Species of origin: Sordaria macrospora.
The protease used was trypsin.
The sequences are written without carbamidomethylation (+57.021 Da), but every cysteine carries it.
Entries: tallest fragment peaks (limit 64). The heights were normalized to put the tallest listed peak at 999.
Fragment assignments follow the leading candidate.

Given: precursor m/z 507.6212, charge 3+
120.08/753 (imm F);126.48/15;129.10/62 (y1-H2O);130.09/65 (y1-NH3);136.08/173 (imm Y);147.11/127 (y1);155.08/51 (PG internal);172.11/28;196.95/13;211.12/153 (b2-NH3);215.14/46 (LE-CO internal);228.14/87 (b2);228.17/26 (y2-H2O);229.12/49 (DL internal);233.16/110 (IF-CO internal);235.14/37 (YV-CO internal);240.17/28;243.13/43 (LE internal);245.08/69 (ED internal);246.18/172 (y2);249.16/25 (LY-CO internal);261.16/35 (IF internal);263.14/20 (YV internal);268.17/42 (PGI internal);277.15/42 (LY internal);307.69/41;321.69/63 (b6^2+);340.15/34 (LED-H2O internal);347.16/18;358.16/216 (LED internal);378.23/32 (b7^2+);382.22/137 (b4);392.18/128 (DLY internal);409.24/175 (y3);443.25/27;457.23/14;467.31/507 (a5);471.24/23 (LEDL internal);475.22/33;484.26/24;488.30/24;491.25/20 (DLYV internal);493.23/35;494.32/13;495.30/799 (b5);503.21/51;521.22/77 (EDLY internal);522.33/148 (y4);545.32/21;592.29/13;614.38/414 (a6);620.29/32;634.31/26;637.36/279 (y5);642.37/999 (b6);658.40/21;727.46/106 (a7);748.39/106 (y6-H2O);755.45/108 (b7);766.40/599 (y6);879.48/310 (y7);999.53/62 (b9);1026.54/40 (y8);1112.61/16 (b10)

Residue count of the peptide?
13 residues.

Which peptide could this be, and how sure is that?
ARPGIFLEDLYVK - confident, 99%

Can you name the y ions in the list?
y1, y2, y3, y4, y5, y6, y7 and y8.